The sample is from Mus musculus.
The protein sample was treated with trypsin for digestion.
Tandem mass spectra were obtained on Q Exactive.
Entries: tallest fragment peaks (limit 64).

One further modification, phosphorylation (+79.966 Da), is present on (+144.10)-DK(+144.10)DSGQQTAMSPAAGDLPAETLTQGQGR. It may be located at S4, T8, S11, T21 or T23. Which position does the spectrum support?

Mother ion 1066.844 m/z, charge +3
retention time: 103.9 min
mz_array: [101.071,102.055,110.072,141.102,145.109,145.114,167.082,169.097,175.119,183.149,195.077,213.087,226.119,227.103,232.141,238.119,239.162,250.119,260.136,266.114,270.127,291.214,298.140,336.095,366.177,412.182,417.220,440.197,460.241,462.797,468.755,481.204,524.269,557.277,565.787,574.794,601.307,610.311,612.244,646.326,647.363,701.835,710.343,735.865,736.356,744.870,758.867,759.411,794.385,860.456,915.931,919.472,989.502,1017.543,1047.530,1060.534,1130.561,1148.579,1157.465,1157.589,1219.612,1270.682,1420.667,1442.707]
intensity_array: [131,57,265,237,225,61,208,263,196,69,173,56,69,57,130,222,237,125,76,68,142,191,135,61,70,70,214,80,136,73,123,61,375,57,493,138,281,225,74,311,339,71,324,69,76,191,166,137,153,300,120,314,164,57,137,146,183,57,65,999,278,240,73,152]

The modification sits at S11, so the peptide is (+144.10)-DK(+144.10)DSGQQTAMS(+79.97)PAAGDLPAETLTQGQGR. Take b8^2 at 574.794, b9^2 at 610.311 and b9 at 1219.612: this evidence fits S11 and not T8. Modification at S11 explains b7^2 at 524.269, b6 at 919.472 and b9 at 1219.612; modification at S4 does not. Checked against y8 at 860.456, y11 at 1157.589 and y12 at 1270.682: S11 fits, no fit for T21.

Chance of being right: 0.99
Interpreted peaks: 175.119 y1, 232.141 y2, 417.220 y4, 646.326 y6, 759.411 y7, 860.456 y8, 989.502 y9, 1060.534 y10, 1157.589 y11, 1270.682 y12, 260.136 b1, 647.363 b3, 919.472 b6, 460.241 b6^2, 1047.530 b7, 524.269 b7^2, 1148.579 b8, 574.794 b8^2, 1219.612 b9, 610.311 b9^2, 1130.561 b8-18, 565.787 b8-18^2, 601.307 b9-18^2, 710.343 b11-98^2, 758.867 b12-98^2, 794.385 b13-98^2, 915.931 b16-98^2, 141.102 int(PA-28), 169.097 int(PA), 298.140 int(PAE), 336.095 int(S(+79.97)PA), 412.182 int(PAAGD), 101.071 imm. Q, 102.055 imm. E, 145.109 tag ion